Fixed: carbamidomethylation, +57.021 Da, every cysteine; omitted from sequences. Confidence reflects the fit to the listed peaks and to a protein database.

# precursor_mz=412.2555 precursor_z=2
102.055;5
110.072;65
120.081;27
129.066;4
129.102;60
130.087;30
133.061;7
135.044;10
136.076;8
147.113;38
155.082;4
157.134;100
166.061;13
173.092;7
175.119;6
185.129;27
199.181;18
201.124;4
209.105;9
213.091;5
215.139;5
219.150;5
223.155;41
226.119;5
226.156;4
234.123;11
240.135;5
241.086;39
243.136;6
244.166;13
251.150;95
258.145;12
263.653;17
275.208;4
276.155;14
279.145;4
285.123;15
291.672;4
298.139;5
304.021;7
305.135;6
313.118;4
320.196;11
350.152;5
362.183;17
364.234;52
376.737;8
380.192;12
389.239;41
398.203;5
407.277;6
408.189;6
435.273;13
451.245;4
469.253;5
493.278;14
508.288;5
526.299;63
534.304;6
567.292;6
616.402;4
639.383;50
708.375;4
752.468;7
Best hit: HIALLEK
Confidence: toss-up
Could also be: HIALELK, long shot
Two adjacent residues could be the other way round.
Peak labels (first sequence):
102.055;5 immonium E
110.072;65 immonium H
120.081;27 n/a
129.066;4 n/a
129.102;60 y1-H2O
130.087;30 y1-NH3
133.061;7 n/a
135.044;10 n/a
136.076;8 n/a
147.113;38 y1
155.082;4 n/a
157.134;100 n/a
166.061;13 n/a
173.092;7 n/a
175.119;6 n/a
185.129;27 n/a
199.181;18 n/a
201.124;4 n/a
209.105;9 n/a
213.091;5 n/a
215.139;5 n/a
219.150;5 n/a
223.155;41 a2
226.119;5 n/a
226.156;4 n/a
234.123;11 n/a
240.135;5 n/a
241.086;39 n/a
243.136;6 n/a
244.166;13 n/a
251.150;95 b2
258.145;12 y2-H2O
263.653;17 n/a
275.208;4 n/a
276.155;14 y2
279.145;4 n/a
285.123;15 n/a
291.672;4 n/a
298.139;5 n/a
304.021;7 n/a
305.135;6 n/a
313.118;4 n/a
320.196;11 n/a
350.152;5 n/a
362.183;17 n/a
364.234;52 n/a
376.737;8 n/a
380.192;12 n/a
389.239;41 y3
398.203;5 n/a
407.277;6 a4
408.189;6 n/a
435.273;13 b4
451.245;4 n/a
469.253;5 n/a
493.278;14 n/a
508.288;5 n/a
526.299;63 n/a
534.304;6 n/a
567.292;6 n/a
616.402;4 n/a
639.383;50 n/a
708.375;4 n/a
752.468;7 n/a

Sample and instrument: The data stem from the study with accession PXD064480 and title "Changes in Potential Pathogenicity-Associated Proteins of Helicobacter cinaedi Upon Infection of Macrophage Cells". Source species: Helicobacter cinaedi CCUG 18818 = ATCC BAA-847. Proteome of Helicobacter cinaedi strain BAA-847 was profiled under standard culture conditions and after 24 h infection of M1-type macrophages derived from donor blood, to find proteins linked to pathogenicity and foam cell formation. The sample: strain: ATCC BAA-847. enzyme=trypsin. Spectrometer: Q Exactive HF.